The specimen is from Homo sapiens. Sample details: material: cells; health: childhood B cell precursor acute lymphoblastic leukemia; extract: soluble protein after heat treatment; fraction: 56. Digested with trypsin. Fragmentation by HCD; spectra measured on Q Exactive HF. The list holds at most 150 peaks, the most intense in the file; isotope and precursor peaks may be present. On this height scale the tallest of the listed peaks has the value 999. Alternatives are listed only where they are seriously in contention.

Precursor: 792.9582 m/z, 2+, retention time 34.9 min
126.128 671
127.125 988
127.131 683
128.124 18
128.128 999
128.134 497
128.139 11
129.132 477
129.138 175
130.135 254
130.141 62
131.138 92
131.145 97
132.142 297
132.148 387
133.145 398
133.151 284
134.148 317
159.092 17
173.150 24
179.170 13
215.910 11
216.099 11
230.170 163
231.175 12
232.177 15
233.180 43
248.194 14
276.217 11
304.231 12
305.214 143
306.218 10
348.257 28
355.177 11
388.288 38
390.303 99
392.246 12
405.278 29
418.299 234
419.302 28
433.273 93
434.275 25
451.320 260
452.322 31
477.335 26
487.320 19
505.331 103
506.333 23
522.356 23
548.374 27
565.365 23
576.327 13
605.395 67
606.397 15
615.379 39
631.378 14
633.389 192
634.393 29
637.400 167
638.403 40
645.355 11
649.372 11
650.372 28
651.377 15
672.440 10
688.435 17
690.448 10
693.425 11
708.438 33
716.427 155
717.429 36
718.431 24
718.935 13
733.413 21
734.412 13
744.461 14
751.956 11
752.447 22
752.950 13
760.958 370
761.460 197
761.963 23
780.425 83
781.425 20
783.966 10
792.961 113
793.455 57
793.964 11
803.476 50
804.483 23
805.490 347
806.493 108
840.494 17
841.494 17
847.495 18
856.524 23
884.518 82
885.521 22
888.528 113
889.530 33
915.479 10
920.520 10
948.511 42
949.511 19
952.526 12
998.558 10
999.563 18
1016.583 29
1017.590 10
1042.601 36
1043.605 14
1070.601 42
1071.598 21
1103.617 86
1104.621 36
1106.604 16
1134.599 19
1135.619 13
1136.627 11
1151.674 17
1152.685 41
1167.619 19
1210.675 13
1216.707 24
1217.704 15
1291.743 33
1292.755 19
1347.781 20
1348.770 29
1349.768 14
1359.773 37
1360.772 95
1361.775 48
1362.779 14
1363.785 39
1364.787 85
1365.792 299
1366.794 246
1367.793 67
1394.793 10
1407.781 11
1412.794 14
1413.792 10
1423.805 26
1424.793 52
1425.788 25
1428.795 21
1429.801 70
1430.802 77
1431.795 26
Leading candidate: [+304.2071]-LSQM[+15.9949]PAWK[+304.2071] (confident, 99%)
PTMs: a TMTpro tag on the N-terminus, oxidation on M4 and a TMTpro tag on K8
Molecular formula: C60[13C]14H119N13[15N]4O18S
Calculated monoisotopic mass: 1583.8991 Da
Backbone bonds with an ion: 7 of 7
From protein: Phostensin (PPP1R18, Q6NYC8)
Position in protein: 33-40
Protein's organism: Homo sapiens
Order taken from the database: none
Annotated peaks: reporter ion (126.128), reporter ion (127.125), reporter ion (127.131), reporter ion (128.124), reporter ion (128.128), reporter ion (128.134), reporter ion (128.139), reporter ion (129.132), reporter ion (129.138), reporter ion (130.135), reporter ion (130.141), reporter ion (131.138), reporter ion (131.145), reporter ion (132.142), reporter ion (132.148), reporter ion (133.145), reporter ion (133.151), reporter ion (134.148), immonium W (159.092), tag ion (305.214), tag ion isotope (306.218), PAW internal (355.177), a1 (390.303), b1 (418.299), b1 isotope (419.302), y1 (451.320), y1 isotope (452.322), a2 (477.335), b2-H2O (487.320), b2 (505.331), b2 isotope (506.333), a3 (605.395), a3 isotope (606.397), b3-H2O (615.379), b3 (633.389), b3 isotope (634.393), y2 (637.400), y2 isotope (638.403), y3 (708.438), b4-CH4SO (716.427), b4-CH4SO isotope (717.429), b4-CH4SO 2nd isotope (718.431), prec-CH4SO^2+ (760.958), prec-CH4SO^2+ isotope (761.460), prec-CH4SO^2+ 2nd isotope (761.963), b4 (780.425), b4 isotope (781.425), prec^2+ (792.961), y4 (805.490), y4 isotope (806.493), b6-CH4SO (884.518), b6-CH4SO isotope (885.521), y5-CH4SO (888.528), y5-CH4SO isotope (889.530), a6 (920.520), b6 (948.511), b6 isotope (949.511), y5 (952.526), y6-CH4SO (1016.583), y6-CH4SO isotope (1017.590), b7-CH4SO (1070.601), b7-CH4SO isotope (1071.598), y7-CH4SO (1103.617), y7-CH4SO isotope (1104.621), a7 (1106.604), b7 (1134.599), y7 (1167.619)